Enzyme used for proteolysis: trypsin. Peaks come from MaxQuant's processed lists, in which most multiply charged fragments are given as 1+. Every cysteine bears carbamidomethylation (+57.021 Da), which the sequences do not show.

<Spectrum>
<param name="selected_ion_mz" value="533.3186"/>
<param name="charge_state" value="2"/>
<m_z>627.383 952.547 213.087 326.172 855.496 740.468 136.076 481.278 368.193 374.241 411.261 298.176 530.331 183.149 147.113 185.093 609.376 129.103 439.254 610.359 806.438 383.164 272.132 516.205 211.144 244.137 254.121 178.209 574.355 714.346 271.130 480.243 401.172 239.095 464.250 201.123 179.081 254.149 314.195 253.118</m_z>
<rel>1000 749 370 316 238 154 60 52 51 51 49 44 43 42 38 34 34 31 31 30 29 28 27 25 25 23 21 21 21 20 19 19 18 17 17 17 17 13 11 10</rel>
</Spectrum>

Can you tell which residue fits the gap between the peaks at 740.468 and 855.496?
Gap of 115.028 observed, consistent with residue mass 115.027 for aspartate (D).

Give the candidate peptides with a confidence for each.
IPDIPGVNLK
Confidence: very strong, 99%

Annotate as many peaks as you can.
| m/z | ion |
|---|---|
| 627.383 | y_6 |
| 952.547 | y_9 |
| 213.087 | internal PD |
| 326.172 | b_3 |
| 855.496 | y_8 |
| 740.468 | y_7 |
| 481.278 | internal PGVNL |
| 368.193 | internal PGVN |
| 374.241 | y_3 |
| 411.261 | a_4 |
| 298.176 | a_3 |
| 530.331 | y_5 |
| 183.149 | a_2 |
| 147.113 | y_1 |
| 185.093 | internal PD-28 |
| 129.103 | y_1-18 |
| 439.254 | b_4 |
| 610.359 | y_6-17 |
| 806.438 | b_8 |
| 211.144 | b_2 |
| 480.243 | internal PDIPG |
| 254.149 | internal PGV |
| 314.195 | y_6^2 |